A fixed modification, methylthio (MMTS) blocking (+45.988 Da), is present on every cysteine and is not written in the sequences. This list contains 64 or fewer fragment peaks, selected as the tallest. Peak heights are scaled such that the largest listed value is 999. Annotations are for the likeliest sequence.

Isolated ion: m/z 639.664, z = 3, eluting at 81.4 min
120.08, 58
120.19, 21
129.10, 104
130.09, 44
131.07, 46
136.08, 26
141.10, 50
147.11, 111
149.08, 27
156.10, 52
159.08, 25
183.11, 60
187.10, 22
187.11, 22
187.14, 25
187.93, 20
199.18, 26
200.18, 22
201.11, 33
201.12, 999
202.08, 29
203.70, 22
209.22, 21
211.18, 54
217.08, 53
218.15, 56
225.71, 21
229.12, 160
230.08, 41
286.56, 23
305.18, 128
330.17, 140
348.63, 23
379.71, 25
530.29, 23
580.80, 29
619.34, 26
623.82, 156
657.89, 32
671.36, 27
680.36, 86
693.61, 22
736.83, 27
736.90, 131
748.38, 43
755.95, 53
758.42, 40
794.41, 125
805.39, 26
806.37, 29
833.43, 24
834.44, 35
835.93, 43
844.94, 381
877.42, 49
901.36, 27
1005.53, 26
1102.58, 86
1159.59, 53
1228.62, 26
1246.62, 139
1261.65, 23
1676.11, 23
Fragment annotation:
| m/z | ion |
|---|---|
| 129.10 | y1-H2O+ |
| 130.09 | y1-NH3+ |
| 147.11 | y1+ |
| 159.08 | int SA |
| 187.11 | int SV |
| 201.12 | a2+ |
| 217.08 | int TD |
| 218.15 | y2+ |
| 229.12 | b2+ |
| 305.18 | y3+ |
| 330.17 | b3+ |
| 619.34 | y6+ |
| 623.82 | y12++ |
| 671.36 | b6+ |
| 680.36 | y13++ |
| 736.90 | y14++ |
| 748.38 | y7+ |
| 794.41 | y15++ |
| 835.93 | y16-H2O++ |
| 844.94 | y16++ |
| 877.42 | y8+ |
| 1102.58 | y10+ |
| 1159.59 | y11+ |
| 1228.62 | y12-H2O+ |
| 1246.62 | y12+ |
What it could be:
* DITDLLSGPKEEQSVSAK [0.99]
Formula: C81H137N21O32 | Calculated mass: 1915.9739 Da | Cleavages seen: 13 of 17 | Measured neutral mass: 1915.970 Da

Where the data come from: The sample analysed here came from Marchantia polymorpha. Digestion was done with trypsin. Instrument used: Orbitrap Exploris 480. Fragmentation used: HCD.